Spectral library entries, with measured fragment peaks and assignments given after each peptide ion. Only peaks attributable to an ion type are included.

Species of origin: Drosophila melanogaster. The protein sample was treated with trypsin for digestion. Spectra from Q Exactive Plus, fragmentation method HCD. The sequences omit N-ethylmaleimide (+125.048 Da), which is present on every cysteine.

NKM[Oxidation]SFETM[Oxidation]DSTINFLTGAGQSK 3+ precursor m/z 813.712
    peak 187.144 64 [internal TI-CO]
    peak 197.129 97 [internal TI-H2O]
    peak 200.139 88 [internal IN-CO]
    peak 215.139 111 [internal TI]
    peak 216.098 64 [internal QS]
    peak 226.119 117 [b2-NH3]
    peak 228.135 144 [internal IN]
    peak 234.124 75 [internal NF-CO]
    peak 234.145 146 [y2]
    peak 243.145 138 [b2]
    peak 262.119 105 [internal NF]
    peak 263.070 69 [internal M[Oxidation]D]
    peak 364.117 121 [internal TM[Oxidation]D]
    peak 375.203 84 [internal INF]
    peak 419.224 196 [y4]
    peak 490.262 156 [y5]
    peak 547.284 616 [y6]
    peak 558.721 184 [b9++]
    peak 624.280 111 [b5]
    peak 643.753 159 [b11-H2O++]
    peak 648.332 999 [y7]
    peak 753.325 170 [b6]
    peak 761.416 727 [y8]
    peak 790.372 113 [b7-CH4SO]
    peak 830.853 89 [b14-H2O++]
    peak 839.859 218 [b14++]
    peak 854.372 81 [b7]
    peak 908.485 493 [y9]
    peak 1005.502 101 [y10-NH3]
    peak 1022.528 806 [y10]
    peak 1116.436 80 [b9]
    peak 1135.614 163 [y11]
    peak 1236.660 100 [y12]
    peak 1286.503 129 [b11-H2O]
    peak 1304.511 147 [b11]
ID confidence: 0.99